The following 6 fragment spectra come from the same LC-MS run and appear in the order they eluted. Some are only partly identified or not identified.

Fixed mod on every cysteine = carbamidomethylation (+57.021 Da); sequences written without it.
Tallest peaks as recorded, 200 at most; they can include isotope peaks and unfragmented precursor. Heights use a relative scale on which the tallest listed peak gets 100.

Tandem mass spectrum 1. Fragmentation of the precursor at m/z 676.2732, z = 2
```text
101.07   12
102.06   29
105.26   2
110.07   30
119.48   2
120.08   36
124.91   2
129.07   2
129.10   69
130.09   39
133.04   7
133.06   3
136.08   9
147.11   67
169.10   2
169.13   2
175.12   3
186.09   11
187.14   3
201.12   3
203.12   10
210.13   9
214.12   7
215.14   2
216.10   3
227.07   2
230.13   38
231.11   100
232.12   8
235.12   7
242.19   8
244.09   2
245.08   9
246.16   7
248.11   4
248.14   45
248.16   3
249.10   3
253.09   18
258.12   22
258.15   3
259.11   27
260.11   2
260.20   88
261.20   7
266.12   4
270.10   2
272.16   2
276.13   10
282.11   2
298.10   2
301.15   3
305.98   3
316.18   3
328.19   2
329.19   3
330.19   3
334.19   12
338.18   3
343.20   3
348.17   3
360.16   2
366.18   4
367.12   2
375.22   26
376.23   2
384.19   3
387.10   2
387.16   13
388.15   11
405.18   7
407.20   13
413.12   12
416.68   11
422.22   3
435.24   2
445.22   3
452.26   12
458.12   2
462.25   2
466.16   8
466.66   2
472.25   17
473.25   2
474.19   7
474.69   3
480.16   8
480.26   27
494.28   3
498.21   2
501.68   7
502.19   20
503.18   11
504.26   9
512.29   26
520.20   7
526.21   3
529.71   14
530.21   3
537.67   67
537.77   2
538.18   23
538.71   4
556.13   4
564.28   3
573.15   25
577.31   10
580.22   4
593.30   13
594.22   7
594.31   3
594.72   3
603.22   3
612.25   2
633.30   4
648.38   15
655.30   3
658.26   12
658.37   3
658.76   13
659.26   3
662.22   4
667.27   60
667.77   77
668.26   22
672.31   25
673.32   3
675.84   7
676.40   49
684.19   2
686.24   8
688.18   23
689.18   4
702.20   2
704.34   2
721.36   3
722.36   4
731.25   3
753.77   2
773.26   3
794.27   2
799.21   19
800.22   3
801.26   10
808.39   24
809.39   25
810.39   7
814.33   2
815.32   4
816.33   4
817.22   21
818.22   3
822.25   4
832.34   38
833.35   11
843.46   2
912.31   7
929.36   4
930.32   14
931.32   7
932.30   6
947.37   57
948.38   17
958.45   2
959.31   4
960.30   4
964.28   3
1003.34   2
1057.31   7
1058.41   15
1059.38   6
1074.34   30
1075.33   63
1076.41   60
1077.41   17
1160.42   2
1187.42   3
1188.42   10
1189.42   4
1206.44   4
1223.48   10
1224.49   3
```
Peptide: QFEDCCHDLK
Confidence: very strong
Precursor error: -1.1 ppm
Intensity explained: 64%
Bond coverage: 9 of 9
Organism: Clostridioides difficile
Stretches of unproven order: none
Annotation:
a1+ 101.07
imm E 102.06
imm H 110.07
imm F 120.08
y1-H2O+ 129.10
y1-NH3+ 130.09
imm C(cam) 133.04
y1+ 147.11
int(ED-H2O) 227.07
y2-H2O+ 242.19
int(ED) 245.08
a2+ 248.14
int(HD) 253.09
b2-H2O+ 258.12
b2-NH3+ 259.11
b2-NH3+ 13C 260.11
y2+ 260.20
y2+ 13C 261.20
int(CH-CO) 270.10
b2+ 276.13
int(CH) 298.10
int(HDL) 366.18
y3+ 375.22
y3+ 13C 376.23
b3-H2O+ 387.16
b3-NH3+ 388.15
b3+ 405.18
int(CHD) 413.12
y6++ 416.68
int(CCH) 458.12
y7++ 474.19
y7++ 13C 474.69
b7-H2O++ 480.16
y4-H2O+ 494.28
b4-H2O+ 502.19
b4-NH3+ 503.18
y4+ 512.29
b4+ 520.20
int(CHDL) 526.21
y8-H2O++ 529.71
b8-H2O++ 537.67
b8-H2O++ 13C 538.18
y8++ 538.71
int(DCCH) 573.15
b9-H2O++ 594.22
b9-H2O++ 13C 594.72
b9++ 603.22
y9++ 612.25
b5-H2O+ 662.22
prec-H2O++ 667.27
prec-NH3++ 667.77
prec-NH3++ 13C 668.26
y5+ 672.31
y5+ 13C 673.32
y6-H2O+ 814.33
y6-NH3+ 815.32
y6-NH3+ 13C 816.33
b6-H2O+ 822.25
y6+ 832.34
y6+ 13C 833.35
y7-H2O+ 929.36
y7+ 947.37
y7+ 13C 948.38
b7-H2O+ 959.31
b7-NH3+ 960.30
y8-H2O+ 1058.41
y8-NH3+ 1059.38
b8-H2O+ 1074.34
b8-NH3+ 1075.33
y8+ 1076.41
y8+ 13C 1077.41
b9-H2O+ 1187.42
b9-NH3+ 1188.42
b9-NH3+ 13C 1189.42
y9+ 1223.48
y9+ 13C 1224.49

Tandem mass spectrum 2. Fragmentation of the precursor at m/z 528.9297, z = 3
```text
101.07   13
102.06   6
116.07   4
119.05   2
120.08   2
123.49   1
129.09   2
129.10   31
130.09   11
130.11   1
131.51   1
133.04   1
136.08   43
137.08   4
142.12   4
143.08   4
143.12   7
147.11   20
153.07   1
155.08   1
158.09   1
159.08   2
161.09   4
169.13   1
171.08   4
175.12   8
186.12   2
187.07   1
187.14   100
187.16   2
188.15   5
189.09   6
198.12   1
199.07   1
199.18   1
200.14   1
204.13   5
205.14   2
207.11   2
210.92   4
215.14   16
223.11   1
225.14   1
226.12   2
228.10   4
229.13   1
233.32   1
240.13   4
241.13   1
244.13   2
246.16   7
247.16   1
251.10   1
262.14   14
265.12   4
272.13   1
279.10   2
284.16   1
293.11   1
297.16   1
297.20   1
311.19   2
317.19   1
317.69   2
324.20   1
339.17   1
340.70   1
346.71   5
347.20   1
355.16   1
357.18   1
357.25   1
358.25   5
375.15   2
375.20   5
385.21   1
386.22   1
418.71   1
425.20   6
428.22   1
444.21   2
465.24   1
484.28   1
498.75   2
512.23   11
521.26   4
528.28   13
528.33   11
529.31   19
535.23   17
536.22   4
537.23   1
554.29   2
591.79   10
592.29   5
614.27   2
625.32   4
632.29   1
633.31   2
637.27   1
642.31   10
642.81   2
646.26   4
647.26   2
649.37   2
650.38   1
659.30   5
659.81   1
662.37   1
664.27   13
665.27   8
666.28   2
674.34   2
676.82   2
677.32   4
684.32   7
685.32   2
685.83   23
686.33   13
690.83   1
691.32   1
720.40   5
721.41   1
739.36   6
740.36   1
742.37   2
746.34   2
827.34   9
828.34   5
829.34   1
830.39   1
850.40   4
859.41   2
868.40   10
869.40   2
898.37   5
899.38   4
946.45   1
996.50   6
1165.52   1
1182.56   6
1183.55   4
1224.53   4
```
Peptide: TLSTGEKENLSYDK
Confidence: weak
Runners-up: TISTGEKENLSYDK - weak
Annotation (best match):
imm E 102.06
y1-H2O+ 129.10
y1-NH3+ 130.09
y1-H2O+ 13C 130.11
imm Y 136.08
imm Y 13C 137.08
y1+ 147.11
int(TG) 159.08
int(ST-CO) 161.09
int(ST-H2O) 171.08
int(GE) 187.07
a2+ 187.14
a2+ 13C 188.15
int(ST) 189.09
b2+ 215.14
int(SY-CO) 223.11
y2-H2O+ 244.13
int(SY) 251.10
y2+ 262.14
int(YD) 279.10
b3-H2O+ 284.16
int(STGE) 375.15
b4-H2O+ 385.21
y3+ 425.20
int(GEKE) 444.21
y8++ 498.75
y4+ 512.23
y10++ 591.79
y10++ 13C 592.29
y5+ 625.32
y11++ 642.31
y11++ 13C 642.81
y12-H2O++ 676.82
y12++ 685.83
y12++ 13C 686.33
y6+ 739.36
y13++ 742.37
y7-H2O+ 850.40
y7+ 868.40
y8+ 996.50
y10+ 1182.56
y10+ 13C 1183.55

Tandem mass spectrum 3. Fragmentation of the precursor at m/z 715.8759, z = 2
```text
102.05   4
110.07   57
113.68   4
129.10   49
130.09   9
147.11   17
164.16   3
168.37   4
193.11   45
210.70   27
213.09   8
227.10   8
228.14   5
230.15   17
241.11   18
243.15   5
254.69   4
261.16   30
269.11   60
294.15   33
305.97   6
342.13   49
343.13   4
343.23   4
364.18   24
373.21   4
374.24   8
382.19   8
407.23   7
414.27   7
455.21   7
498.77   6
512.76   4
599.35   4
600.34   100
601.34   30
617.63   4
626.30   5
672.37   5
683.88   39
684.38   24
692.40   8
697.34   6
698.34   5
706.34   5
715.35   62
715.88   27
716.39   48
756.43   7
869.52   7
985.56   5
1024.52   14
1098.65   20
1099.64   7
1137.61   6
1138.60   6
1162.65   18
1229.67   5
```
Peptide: HMINKDTLAIM[+15.9949]K
Confidence: very strong
Precursor error: -3.4 ppm
Intensity explained: 40%
Bond coverage: 6 of 11
Stretches of unproven order: H1-M2, N4-D6, T7-A9
Annotation:
imm H 110.07
y1-H2O+ 129.10
y1-NH3+ 130.09
y1+ 147.11
y2-CH4SO+ 230.15
a2+ 241.11
b2+ 269.11
y2+ 294.15
y3-CH4SO+ 343.23
b3-H2O+ 364.18
b3+ 382.19
y3+ 407.23
y4-CH4SO+ 414.27
y6+ 692.40
prec++ 715.88
b9+ 1024.52
y10-CH4SO+ 1098.65
b10+ 1137.61
y10+ 1162.65

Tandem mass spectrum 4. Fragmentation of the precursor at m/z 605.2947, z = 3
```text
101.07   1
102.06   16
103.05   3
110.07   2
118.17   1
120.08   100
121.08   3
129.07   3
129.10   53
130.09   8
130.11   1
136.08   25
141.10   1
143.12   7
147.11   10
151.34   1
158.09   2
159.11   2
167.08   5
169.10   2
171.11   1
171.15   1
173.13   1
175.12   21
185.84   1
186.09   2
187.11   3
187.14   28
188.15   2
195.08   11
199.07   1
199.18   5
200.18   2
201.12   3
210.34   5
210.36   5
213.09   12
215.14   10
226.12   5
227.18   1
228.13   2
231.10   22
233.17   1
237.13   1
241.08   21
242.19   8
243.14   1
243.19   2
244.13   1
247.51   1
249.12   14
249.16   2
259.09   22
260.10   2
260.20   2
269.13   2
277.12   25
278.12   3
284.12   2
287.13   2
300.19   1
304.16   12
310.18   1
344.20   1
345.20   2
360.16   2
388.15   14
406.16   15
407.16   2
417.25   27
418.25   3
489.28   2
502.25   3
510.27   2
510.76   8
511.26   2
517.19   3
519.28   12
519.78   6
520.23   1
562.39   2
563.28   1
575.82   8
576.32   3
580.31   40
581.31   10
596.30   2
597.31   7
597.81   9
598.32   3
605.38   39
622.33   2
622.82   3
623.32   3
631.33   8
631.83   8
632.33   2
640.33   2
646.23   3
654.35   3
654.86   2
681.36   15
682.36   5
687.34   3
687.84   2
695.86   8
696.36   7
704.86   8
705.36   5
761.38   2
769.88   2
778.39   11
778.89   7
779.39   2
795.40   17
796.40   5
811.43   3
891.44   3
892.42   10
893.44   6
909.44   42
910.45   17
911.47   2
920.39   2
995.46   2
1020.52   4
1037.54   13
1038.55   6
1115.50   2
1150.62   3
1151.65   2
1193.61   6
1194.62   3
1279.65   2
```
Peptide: EEFEELKNNTYIER
Confidence: strong
Precursor error: +5.1 ppm
Intensity explained: 67%
Bond coverage: 12 of 13
Organism: Clostridioides difficile
Stretches of unproven order: none
Annotation:
a1+ 102.06
imm F 120.08
imm F 13C 121.08
imm Y 136.08
y1-NH3+ 158.09
y1+ 175.12
int(EL-CO) 215.14
a2+ 231.10
b2-H2O+ 241.08
int(LK) 242.19
int(EL) 243.14
int(LK) 13C 243.19
int(EF-CO) 249.12
b2+ 259.09
b2+ 13C 260.10
int(EF) 277.12
int(EF) 13C 278.12
y2-NH3+ 287.13
y2+ 304.16
b3-H2O+ 388.15
b3+ 406.16
b3+ 13C 407.16
y3+ 417.25
y3+ 13C 418.25
y8-H2O++ 510.27
y8-NH3++ 510.76
b4-H2O+ 517.19
y8++ 519.28
y8++ 13C 519.78
y4-NH3+ 563.28
y9++ 575.82
y9++ 13C 576.32
y4+ 580.31
y4+ 13C 581.31
y10-H2O++ 631.33
y10-H2O++ 13C 631.83
y10-H2O++ 13C2 632.33
y10++ 640.33
b5-H2O+ 646.23
y5+ 681.36
y5+ 13C 682.36
y11-H2O++ 695.86
y11-H2O++ 13C 696.36
y11++ 704.86
y11++ 13C 705.36
y12-NH3++ 769.88
y12++ 778.39
y12++ 13C 778.89
y12++ 13C2 779.39
y6+ 795.40
y6+ 13C 796.40
y7-H2O+ 891.44
y7-NH3+ 892.42
y7+ 909.44
y7+ 13C 910.45
y8+ 1037.54
y8+ 13C 1038.55
b9-H2O+ 1115.50
y9+ 1150.62

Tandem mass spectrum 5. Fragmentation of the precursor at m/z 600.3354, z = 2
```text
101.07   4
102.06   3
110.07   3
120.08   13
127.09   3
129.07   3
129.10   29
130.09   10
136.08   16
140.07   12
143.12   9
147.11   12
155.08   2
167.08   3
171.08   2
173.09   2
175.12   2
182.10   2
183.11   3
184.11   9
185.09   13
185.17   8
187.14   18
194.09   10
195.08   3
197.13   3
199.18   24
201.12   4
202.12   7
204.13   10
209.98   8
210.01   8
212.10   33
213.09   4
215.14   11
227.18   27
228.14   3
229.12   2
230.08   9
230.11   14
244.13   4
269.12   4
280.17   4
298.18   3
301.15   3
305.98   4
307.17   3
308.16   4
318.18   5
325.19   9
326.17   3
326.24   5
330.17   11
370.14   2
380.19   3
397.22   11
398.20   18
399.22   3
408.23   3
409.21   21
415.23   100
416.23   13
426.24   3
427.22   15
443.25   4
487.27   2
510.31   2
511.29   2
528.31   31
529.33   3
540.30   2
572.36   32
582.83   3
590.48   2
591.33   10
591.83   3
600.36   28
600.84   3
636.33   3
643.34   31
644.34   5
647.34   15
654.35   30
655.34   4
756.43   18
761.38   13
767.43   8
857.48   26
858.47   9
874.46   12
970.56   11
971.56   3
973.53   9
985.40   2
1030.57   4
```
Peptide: QTITLDIPNGK
Confidence: very strong
Precursor error: +0.4 ppm
Intensity explained: 59%
Bond coverage: 9 of 10
Organism: Clostridioides difficile
Stretches of unproven order: Q1-T2
Annotation:
a1+ 101.07
y1-H2O+ 129.10
y1-NH3+ 130.09
y1+ 147.11
int(TI-CO) 187.14
int(TI-H2O) 197.13
int(LD-CO) 201.12
a2+ 202.12
y2+ 204.13
b2-H2O+ 212.10
b2-NH3+ 213.09
int(TI) 215.14
int(LD) 229.12
b2+ 230.11
int(PNG) 269.12
y3-NH3+ 301.15
y3+ 318.18
b3-H2O+ 325.19
b3-NH3+ 326.17
int(TLD) 330.17
y4-H2O+ 397.22
y4-NH3+ 398.20
y4+ 415.23
y4+ 13C 416.23
b4-H2O+ 426.24
b4-NH3+ 427.22
int(ITLD) 443.25
y5-NH3+ 511.29
y5+ 528.31
b5-NH3+ 540.30
prec-H2O++ 591.33
prec-H2O++ 13C 591.83
y6+ 643.34
y6+ 13C 644.34
b6-H2O+ 654.35
b6-H2O+ 13C 655.34
y7+ 756.43
b7-H2O+ 767.43
y8+ 857.48
y8+ 13C 858.47
y9+ 970.56
y9+ 13C 971.56

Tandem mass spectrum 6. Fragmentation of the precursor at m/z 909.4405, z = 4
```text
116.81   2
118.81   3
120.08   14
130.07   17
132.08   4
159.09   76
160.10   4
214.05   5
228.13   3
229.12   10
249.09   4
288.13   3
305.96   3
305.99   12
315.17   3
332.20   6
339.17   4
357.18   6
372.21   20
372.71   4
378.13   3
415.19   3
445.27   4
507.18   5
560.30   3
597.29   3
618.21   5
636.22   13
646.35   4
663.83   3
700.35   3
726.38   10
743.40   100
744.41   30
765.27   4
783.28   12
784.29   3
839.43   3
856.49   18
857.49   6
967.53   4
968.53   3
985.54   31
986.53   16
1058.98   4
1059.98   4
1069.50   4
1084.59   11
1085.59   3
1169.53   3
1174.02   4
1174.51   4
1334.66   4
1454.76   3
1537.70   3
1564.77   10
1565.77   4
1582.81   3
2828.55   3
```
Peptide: TM[+15.9949]EEEFPEGLVFTHPEGGLFTWVELPSNLNAK
Confidence: strong
Precursor error: -0.2 ppm
Intensity explained: 78%
Bond coverage: 13 of 31
Organism: Clostridioides difficile
Stretches of unproven order: T1-M2, P7-L19, F20-W22, S27-N28, N30-K32
Annotation:
imm F 120.08
imm W 159.09
imm W 13C 160.10
int(NL) 228.13
int(VE) 229.12
b2+ 249.09
int(TW) 288.13
y3-NH3+ 315.17
y3+ 332.20
int(EGGL) 357.18
y7++ 372.21
y7++ 13C 372.71
b3+ 378.13
y4+ 445.27
b4+ 507.18
int(PSNLNA) 597.29
b5-H2O+ 618.21
b5+ 636.22
y6+ 646.35
y7-NH3+ 726.38
y7+ 743.40
y7+ 13C 744.41
b6-H2O+ 765.27
b6+ 783.28
b6+ 13C 784.29
y8+ 856.49
y8+ 13C 857.49
y9-H2O+ 967.53
y9-H2O+ 13C 968.53
y9+ 985.54
b19++ 1058.98
y10+ 1084.59
b21-H2O++ 1174.02
y28++ 1564.77

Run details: Taxon: Clostridioides difficile 630. The study characterises CotL, a spore coat protein of Clostridioides difficile needed for assembly of the spore coat and exosporium. Shotgun proteomics of purified spores was used to identify spore proteins. Only one run, from strain 630 spores, is deposited here. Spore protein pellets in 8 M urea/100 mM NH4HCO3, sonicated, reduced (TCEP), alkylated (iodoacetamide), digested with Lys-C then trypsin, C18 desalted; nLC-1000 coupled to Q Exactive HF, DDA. Sample details: strain: 630; material: spores; extract: total spore proteins, urea 8 M. Enzyme: trypsin. Fragmentation by HCD; spectra measured on Q Exactive HF.